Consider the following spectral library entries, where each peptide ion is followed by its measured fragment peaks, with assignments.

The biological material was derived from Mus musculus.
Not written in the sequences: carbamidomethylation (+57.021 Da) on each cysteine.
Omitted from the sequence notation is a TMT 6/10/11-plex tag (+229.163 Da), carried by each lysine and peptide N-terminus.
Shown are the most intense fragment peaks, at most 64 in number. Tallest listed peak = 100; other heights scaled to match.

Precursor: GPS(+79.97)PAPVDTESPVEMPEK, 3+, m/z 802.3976
110.072|13
120.081|8
136.076|6
138.056|7
144.066|5
155.082|5
156.077|6
167.082|5 [internal SP-H2O]
169.098|5 [internal PA]
169.134|46 [internal PV-CO]
185.092|10 [internal SP]
186.088|8
197.129|29 [internal PV]
199.072|8 [internal DT-H2O]
217.082|8 [internal DT]
230.171|55 [whole tag]
240.135|5
248.181|21
266.150|5 [internal PAP]
284.161|5 [internal SPV]
287.192|10 [b1]
300.120|5
301.690|9 [y3²⁺]
312.156|19 [internal PVD]
326.172|23 [internal PVE]
345.198|8
376.276|51 [y1]
395.193|9
413.203|11 [internal PVDT]
448.256|9
453.267|51 [b3-H3PO4]
457.272|5
473.329|5
498.288|5
498.790|8
505.229|6
505.319|23 [y2]
512.286|10
512.788|17
550.321|5 [b4-H3PO4]
551.244|10 [b3]
593.362|15
602.372|100 [y3]
611.372|5
621.357|35 [b5-H3PO4]
632.320|11
639.368|8
691.339|14 [a5]
693.370|10
717.411|5
719.334|42 [b5]
733.413|21 [y4]
745.406|6
789.484|5
817.480|8 [b7-H3PO4]
862.457|14 [y5]
915.454|7 [b7]
932.507|13 [b8-H3PO4]
1030.484|6 [b8]
1058.577|6 [y7]
1162.600|6 [b10-H3PO4]
1231.620|7
1249.630|5 [b11-H3PO4]
1329.595|6 [b11-H2O]
Estimated probability: 99%